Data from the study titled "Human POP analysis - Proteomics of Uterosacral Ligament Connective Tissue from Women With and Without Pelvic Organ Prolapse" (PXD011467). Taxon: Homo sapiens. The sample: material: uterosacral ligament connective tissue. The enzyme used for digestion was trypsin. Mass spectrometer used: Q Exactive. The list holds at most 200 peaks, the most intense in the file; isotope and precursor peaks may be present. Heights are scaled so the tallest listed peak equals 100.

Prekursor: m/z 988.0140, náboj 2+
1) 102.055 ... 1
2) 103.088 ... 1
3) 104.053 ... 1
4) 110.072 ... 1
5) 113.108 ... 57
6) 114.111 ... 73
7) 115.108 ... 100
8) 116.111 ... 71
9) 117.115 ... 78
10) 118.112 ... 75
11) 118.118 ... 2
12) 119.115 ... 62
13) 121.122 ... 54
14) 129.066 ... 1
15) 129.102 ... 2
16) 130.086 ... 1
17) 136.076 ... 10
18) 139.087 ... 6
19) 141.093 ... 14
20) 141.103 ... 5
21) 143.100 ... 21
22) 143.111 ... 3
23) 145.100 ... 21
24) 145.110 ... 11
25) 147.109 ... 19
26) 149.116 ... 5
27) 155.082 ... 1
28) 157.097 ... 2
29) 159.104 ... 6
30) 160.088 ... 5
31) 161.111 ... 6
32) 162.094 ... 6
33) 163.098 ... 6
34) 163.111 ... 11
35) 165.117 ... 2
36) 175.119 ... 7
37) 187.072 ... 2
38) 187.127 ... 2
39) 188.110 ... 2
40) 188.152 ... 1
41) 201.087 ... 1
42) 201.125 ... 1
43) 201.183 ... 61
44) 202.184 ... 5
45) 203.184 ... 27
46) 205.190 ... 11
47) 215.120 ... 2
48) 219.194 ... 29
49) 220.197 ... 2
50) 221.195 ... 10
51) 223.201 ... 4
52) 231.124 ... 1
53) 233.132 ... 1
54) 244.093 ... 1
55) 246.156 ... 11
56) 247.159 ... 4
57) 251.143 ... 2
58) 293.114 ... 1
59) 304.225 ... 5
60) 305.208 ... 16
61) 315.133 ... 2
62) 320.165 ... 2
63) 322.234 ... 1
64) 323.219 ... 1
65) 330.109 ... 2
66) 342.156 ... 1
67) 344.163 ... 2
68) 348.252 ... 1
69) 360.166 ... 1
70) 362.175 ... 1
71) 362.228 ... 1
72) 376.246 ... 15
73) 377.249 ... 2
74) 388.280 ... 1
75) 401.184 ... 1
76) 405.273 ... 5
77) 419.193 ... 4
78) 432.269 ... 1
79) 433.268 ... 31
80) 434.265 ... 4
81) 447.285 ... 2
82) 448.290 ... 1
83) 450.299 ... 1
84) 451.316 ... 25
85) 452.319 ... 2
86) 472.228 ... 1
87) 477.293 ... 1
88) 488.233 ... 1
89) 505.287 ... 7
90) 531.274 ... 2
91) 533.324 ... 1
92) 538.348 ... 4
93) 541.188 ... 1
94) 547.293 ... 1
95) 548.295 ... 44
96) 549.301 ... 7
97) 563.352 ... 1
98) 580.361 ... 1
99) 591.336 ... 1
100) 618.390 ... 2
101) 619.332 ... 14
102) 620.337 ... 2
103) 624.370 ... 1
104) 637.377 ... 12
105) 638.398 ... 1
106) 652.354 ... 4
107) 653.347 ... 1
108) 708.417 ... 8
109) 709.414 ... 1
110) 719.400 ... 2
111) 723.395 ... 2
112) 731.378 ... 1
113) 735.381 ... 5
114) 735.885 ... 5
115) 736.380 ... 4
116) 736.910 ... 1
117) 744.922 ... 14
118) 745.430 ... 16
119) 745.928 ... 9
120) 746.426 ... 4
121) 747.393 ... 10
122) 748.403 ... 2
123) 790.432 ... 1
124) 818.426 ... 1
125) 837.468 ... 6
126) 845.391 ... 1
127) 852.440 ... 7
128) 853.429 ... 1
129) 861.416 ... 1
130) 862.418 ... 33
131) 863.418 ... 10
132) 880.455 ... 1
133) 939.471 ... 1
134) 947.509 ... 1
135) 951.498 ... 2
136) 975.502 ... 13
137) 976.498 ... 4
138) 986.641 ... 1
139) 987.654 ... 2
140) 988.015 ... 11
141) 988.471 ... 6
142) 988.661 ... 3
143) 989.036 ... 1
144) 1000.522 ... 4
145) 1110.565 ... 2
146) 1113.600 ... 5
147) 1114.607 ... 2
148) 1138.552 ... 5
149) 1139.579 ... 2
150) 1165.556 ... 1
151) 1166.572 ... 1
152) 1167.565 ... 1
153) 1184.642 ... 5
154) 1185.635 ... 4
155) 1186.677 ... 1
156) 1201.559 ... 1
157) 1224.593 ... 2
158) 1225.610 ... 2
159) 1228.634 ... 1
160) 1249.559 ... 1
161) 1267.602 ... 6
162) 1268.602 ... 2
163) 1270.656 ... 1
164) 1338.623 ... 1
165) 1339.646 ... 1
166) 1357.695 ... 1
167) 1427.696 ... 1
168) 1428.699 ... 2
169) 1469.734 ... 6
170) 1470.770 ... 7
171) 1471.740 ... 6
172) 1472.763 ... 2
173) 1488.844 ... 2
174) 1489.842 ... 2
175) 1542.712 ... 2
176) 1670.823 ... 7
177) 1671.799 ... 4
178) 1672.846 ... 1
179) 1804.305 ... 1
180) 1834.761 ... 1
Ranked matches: {"(itraq8)-QDAQDLYEAGEK(itraq8)": "near certain"}
Mods: an iTRAQ 8-plex tag on the N-terminus and an iTRAQ 8-plex tag on K12 | Molecular formula: C71[13C]14H135N21[15N]2O30 | Mass error: -1.1 ppm | Matched intensity: 59% | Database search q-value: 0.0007 | Species: Homo sapiens | Observed mass: 1974.013 Da
Fragment ions: 102.055 [imm(E)]; 113.108 [tag reporter]; 114.111 [tag reporter]; 115.108 [tag reporter]; 116.111 [tag reporter]; 117.115 [tag reporter]; 118.112 [tag reporter]; 118.118 [tag reporter]; 119.115 [tag reporter]; 121.122 [tag reporter]; 136.076 [imm(Y)]; 405.273 [a1]; 433.268 [b1]; 451.316 [y1]; 452.319 [y1 13C]; 531.274 [b2-NH3]; 548.295 [b2]; 549.301 [b2 13C]; 580.361 [y2]; 591.336 [a3]; 619.332 [b3]; 620.337 [b3 13C]; 637.377 [y3]; 708.417 [y4]; 719.400 [a4]; 747.393 [b4]; 748.403 [b4 13C]; 837.468 [y5]; 845.391 [b5-NH3]; 862.418 [b5]; 863.418 [b5 13C]; 947.509 [a6]; 975.502 [b6]; 976.498 [b6 13C]; 988.015 [parent++]; 1000.522 [y6]; 1110.565 [a7]; 1113.600 [y7]; 1114.607 [y7 13C]; 1138.552 [b7]; 1228.634 [y8]; 1267.602 [b8]; 1268.602 [b8 13C]; 1338.623 [b9]; 1339.646 [y9-NH3]